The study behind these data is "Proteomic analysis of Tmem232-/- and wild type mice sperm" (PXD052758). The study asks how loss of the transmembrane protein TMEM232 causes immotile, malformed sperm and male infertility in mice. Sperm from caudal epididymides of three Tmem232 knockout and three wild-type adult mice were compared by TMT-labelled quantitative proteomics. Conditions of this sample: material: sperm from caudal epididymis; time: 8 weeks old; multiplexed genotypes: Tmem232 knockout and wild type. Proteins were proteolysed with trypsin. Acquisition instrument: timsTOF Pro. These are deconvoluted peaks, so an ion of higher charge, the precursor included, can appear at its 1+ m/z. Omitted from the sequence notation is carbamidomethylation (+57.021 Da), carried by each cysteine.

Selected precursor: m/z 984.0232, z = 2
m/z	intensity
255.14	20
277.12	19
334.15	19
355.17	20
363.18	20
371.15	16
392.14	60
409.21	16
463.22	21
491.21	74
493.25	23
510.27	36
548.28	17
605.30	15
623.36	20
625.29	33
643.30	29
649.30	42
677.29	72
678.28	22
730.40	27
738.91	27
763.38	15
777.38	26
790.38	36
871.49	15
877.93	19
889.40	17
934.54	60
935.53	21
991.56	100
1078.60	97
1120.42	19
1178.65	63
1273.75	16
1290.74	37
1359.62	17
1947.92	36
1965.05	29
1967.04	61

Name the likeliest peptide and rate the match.
FEDVWIVSGPLTLPHTR, firm

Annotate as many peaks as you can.
510.27  y4
623.36  y5
934.54  y8
991.56  y9
1078.60  y10
1290.74  y12
738.91  y13(2+)
277.12  b2
392.14  b3
491.21  b4
677.29  b5
790.38  b6
493.25  y4-NH3
730.40  y13-NH3(2+)
463.22  a4

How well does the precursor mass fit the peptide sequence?
The calculated m/z equals 984.0229; accordingly, the error equals +0.3 ppm.